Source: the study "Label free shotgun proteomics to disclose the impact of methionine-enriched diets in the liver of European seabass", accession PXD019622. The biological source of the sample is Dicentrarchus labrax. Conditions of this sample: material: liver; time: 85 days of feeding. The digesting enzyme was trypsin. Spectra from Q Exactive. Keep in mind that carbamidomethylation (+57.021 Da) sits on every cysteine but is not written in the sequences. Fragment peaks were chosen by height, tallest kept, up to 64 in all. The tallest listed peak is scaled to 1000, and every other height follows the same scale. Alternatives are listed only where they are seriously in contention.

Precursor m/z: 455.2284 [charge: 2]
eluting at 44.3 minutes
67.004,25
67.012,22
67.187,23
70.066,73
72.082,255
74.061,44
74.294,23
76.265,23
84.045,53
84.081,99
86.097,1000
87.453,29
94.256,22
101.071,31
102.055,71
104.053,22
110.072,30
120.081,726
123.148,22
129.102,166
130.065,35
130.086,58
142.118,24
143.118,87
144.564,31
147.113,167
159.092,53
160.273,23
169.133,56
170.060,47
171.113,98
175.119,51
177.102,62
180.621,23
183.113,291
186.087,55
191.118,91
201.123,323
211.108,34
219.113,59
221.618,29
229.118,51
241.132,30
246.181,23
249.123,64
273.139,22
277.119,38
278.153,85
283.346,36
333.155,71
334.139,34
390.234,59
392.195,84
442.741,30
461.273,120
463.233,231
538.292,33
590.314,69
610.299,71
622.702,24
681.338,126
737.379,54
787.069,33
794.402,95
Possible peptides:
1. EVAFANMK, 99%
PTMs: none; Elemental formula: C40H64N10O12S; Bond coverage: 6 of 7; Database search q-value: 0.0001; Organism: Dicentrarchus labrax; Precursor neutral mass: 908.442 Da; Order taken from the database: E1-V2
Assigned peaks:
67.004,25 "none"
67.012,22 "none"
67.187,23 "none"
70.066,73 "none"
72.082,255 "imm. V"
74.061,44 "none"
74.294,23 "none"
76.265,23 "none"
84.045,53 "imm. E-H2O"
84.081,99 "imm. K-NH3"
86.097,1000 "none"
87.453,29 "none"
94.256,22 "none"
101.071,31 "none"
102.055,71 "a1"
104.053,22 "imm. M"
110.072,30 "none"
120.081,726 "imm. F"
123.148,22 "none"
129.102,166 "y1-H2O"
130.065,35 "none"
130.086,58 "y1-NH3"
142.118,24 "none"
143.118,87 "none"
144.564,31 "none"
147.113,167 "y1"
159.092,53 "none"
160.273,23 "none"
169.133,56 "none"
170.060,47 "none"
171.113,98 "none"
175.119,51 "none"
177.102,62 "none"
180.621,23 "none"
183.113,291 "none"
186.087,55 "none"
191.118,91 "none"
201.123,323 "a2"
211.108,34 "b2-H2O"
219.113,59 "none"
221.618,29 "none"
229.118,51 "b2"
241.132,30 "none"
246.181,23 "none"
249.123,64 "none"
273.139,22 "none"
277.119,38 "none"
278.153,85 "y2"
283.346,36 "none"
333.155,71 "internal FAN"
334.139,34 "none"
390.234,59 "none"
392.195,84 "y3"
442.741,30 "none"
461.273,120 "none"
463.233,231 "y4"
538.292,33 "none"
590.314,69 "none"
610.299,71 "y5"
622.702,24 "none"
681.338,126 "y6"
737.379,54 "none"
787.069,33 "none"
794.402,95 "none"
Another precursor seems to contribute: LGFEAGSVK, charge 2, m/z 454.25; its peaks: b2 171.113, y2 246.181, y4 390.234, y5 461.273, y6 590.314, y7 737.379, y8 794.402